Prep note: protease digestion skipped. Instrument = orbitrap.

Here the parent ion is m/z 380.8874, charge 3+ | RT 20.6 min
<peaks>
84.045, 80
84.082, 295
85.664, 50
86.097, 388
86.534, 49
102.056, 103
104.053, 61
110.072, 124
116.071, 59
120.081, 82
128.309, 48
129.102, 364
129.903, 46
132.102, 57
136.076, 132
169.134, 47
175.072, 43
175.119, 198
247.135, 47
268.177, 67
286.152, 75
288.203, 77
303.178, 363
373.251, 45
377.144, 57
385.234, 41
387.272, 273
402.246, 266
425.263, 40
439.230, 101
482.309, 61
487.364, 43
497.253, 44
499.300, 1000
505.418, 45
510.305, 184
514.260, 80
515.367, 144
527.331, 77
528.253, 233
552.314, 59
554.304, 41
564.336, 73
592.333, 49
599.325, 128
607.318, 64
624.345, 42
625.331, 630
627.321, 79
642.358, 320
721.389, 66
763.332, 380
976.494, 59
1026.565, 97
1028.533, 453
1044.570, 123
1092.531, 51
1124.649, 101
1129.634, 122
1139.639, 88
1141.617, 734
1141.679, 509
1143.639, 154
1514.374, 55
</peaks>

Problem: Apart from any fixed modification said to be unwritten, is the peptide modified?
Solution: No.

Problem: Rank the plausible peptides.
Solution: KRLEDPVQR
Estimated confidence: secure
Runners-up: none found

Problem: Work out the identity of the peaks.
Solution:
84.05	immonium E-H2O
84.08	immonium K-NH3
86.10	immonium L/I
102.06	immonium E
175.12	y1
268.18	b2-NH3
286.15	y2-NH3
303.18	y2
402.25	y3
499.30	y4
510.31	b4-NH3
514.26	RLED internal
527.33	b4
624.35	b5-H2O
625.33	b5-NH3
642.36	b5

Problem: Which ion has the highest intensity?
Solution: That's y4 at m/z 499.300, in other words the last 4 residues (PVQR), charge 1+.